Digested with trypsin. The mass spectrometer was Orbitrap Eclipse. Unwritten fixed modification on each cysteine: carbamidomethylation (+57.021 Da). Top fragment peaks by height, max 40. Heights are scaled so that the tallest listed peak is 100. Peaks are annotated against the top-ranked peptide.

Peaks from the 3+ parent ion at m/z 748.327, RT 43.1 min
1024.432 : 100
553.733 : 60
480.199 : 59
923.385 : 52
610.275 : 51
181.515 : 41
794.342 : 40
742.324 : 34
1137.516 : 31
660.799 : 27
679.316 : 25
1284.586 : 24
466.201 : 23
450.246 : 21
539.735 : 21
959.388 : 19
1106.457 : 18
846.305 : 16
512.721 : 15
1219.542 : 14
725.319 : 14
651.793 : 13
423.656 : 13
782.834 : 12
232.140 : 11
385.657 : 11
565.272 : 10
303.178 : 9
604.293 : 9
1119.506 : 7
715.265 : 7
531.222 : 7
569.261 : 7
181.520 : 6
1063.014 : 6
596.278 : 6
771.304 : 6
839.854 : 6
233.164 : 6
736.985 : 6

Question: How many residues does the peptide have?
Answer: The peptide is 18 residues long.

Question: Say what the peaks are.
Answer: 232.140 (y2), 303.178 (y3), 423.656 (b6(2+)), 450.246 (y4), 480.199 (b7(2+)), 512.721 (y9(2+)), 553.733 (b8(2+)), 565.272 (y5), 569.261 (y10(2+)), 610.275 (b9(2+)), 651.793 (b10-H2O(2+)), 660.799 (b10(2+)), 679.316 (y6), 715.265 (b5), 725.319 (b11(2+)), 742.324 (precursor-H2O(3+)), 782.834 (b12(2+)), 794.342 (y7), 839.854 (b13(2+)), 846.305 (b6), 923.385 (y8), 959.388 (b7), 1024.432 (y9), 1106.457 (b8), 1119.506 (y10-H2O), 1137.516 (y10), 1219.542 (b9), 1284.586 (y11)

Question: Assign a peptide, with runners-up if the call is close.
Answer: KECHCMLFLTEDNDFAGR (confidence 0.99)

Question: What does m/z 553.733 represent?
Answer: The m/z 553.733 peak is b8(2+), meaning the first 8 residues (KECHCMLF), charge 2+.